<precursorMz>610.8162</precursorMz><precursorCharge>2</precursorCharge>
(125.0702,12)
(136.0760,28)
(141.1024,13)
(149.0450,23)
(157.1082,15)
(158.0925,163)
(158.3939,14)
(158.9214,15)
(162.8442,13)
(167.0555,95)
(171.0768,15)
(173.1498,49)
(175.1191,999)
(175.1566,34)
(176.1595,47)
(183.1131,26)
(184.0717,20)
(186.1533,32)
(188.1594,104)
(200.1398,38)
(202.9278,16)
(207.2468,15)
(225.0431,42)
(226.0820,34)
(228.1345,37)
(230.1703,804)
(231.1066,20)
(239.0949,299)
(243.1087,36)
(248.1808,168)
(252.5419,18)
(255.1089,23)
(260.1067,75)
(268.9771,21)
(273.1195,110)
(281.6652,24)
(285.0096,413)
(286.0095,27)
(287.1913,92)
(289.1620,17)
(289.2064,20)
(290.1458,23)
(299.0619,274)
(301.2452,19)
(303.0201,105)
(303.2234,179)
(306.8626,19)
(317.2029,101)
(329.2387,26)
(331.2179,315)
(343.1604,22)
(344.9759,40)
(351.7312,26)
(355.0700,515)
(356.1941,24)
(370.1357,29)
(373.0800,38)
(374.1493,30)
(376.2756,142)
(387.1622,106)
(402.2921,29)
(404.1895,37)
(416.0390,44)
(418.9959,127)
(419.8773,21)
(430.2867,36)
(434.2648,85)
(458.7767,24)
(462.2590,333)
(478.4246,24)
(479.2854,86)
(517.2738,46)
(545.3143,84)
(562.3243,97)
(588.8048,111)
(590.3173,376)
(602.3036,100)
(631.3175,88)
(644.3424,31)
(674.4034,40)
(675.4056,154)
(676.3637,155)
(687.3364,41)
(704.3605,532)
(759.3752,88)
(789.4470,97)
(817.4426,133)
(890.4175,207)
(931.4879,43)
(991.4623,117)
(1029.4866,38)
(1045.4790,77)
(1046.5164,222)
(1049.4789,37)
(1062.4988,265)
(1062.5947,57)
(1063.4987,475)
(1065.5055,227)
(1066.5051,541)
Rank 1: [+229.1629]-TMQNLNDR
Confidence in the match: 0.99
PTMs: a TMT 6/10/11-plex tag on the N-terminus | Chemical formula: C46[13C]4H86N15[15N]O17S | Precursor error: -0.3 ppm | Intensity explained: 48% | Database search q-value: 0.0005 | Observed mass: 1219.618 Da | Termini: one end was not made by the enzyme
Identified fragments: y1 at 175.1191 | y2 at 290.1458 | y3 at 404.1895 | y4 at 517.2738 | y5 at 631.3175 | y6 at 759.3752 | y7 at 890.4175 | b1 at 331.2179 | b2 at 462.2590 | b3 at 590.3173 | b4 at 704.3605 | b5 at 817.4426 | b6 at 931.4879 | b7 at 1046.5164 | y1-H2O at 157.1082 | y1-NH3 at 158.0925 | y2-NH3 at 273.1195 | y3-NH3 at 387.1622 | b4-NH3 at 687.3364 | b7-NH3 at 1029.4866 | a1 at 303.2234 | a2 at 434.2648 | a3 at 562.3243 | a4 at 676.3637 | a5 at 789.4470 | parent-NH3(2+) at 602.3036 | LND internal at 343.1604 | QNL internal at 356.1941 | MQN internal at 374.1493 | whole tag at 230.1703

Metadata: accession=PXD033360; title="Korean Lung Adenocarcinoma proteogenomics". Organism: Homo sapiens. The sample: material: lung tissue; clinical group: never-smoker lung adenocarcinoma without EGFR or ALK alteration; extract: tryptic peptides, high-pH reversed-phase fraction, global proteome; fraction: 8. The protease used was trypsin. Fragmentation by HCD; spectra measured on Q Exactive.